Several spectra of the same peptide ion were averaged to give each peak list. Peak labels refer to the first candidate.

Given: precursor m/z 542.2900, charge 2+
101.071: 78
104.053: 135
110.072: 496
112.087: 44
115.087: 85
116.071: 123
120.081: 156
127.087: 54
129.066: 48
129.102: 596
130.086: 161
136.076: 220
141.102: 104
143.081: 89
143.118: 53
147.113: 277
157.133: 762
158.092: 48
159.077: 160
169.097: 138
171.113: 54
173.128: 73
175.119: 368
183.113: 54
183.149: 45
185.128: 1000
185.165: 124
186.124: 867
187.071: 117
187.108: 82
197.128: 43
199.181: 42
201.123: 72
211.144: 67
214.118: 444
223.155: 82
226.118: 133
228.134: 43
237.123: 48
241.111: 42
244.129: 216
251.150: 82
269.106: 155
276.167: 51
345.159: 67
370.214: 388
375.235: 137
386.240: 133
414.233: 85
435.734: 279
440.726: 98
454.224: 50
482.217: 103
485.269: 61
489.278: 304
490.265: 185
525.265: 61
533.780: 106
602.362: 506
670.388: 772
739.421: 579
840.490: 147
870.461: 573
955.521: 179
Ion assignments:
* 175.12 = y1
* 276.17 = y2
* 375.24 = y3
* 489.28 = y4
* 602.36 = y5
* 739.42 = y6
* 370.21 = y6(2+)
* 870.46 = y7
* 435.73 = y7(2+)
* 485.27 = y8(2+)
* 214.12 = b2
* 345.16 = b3
* 482.22 = b4
* 158.09 = y1-NH3
* 186.12 = a2
* 454.22 = a4
* 533.78 = prec-NH3(2+)
* 173.13 = internal VT-CO
* 183.11 = internal VT-H2O
* 201.12 = internal VT
* 223.16 = internal HI-CO
* 228.13 = internal IN
* 241.11 = internal MH-CO
* 251.15 = internal HI
* 269.11 = internal MH
* 104.05 = imm(M)
* 110.07 = imm(H)
* 112.09 = imm(R-NH3)
Best match: NVMHINVTR
Confidence in the match: secure
Monoisotopic mass: 1082.5655 Da; Explained intensity: 48%; Bond coverage: 8 of 8; Source protein: tRNA pseudouridine synthase A (truA, P07649); Position in protein: 177-185; Taxon: Escherichia coli; Order taken from the database: none

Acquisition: The sample analysed here came from Escherichia coli. Fragmentation: HCD.